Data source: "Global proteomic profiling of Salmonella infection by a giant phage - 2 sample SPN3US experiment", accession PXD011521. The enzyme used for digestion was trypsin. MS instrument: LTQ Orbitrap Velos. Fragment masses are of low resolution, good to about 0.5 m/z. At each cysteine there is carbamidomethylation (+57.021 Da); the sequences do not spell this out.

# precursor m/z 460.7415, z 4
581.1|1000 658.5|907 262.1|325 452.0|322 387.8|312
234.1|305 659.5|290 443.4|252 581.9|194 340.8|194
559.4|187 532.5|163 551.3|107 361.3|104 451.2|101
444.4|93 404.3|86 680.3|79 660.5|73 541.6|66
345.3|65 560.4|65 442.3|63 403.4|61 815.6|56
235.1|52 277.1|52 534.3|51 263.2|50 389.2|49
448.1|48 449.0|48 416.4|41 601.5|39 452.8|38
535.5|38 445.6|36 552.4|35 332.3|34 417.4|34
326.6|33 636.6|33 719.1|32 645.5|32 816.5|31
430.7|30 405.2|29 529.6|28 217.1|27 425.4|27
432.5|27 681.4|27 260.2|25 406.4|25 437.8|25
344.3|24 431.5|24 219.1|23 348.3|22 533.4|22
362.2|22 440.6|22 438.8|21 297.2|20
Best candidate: AFGQFEPPALYHHVVK, fairly high, 90%
Mods: none | Formula: C89H126N22O21 | Error: -5.4 ppm | Intensity explained: 30% | Observed mass: 1838.937 Da | Residues whose order the peaks leave open: A1-F2, G3-Q4, P7-H13, V14-K16
Peak assignments: 345.3 y3; 581.1 y10²⁺; 387.8 y10³⁺; 219.1 b2; 404.3 b4; 551.3 b5; 340.8 b6²⁺; 532.5 y9²⁺ or b14³⁺; 405.2 b4 isotope; 552.4 b5 isotope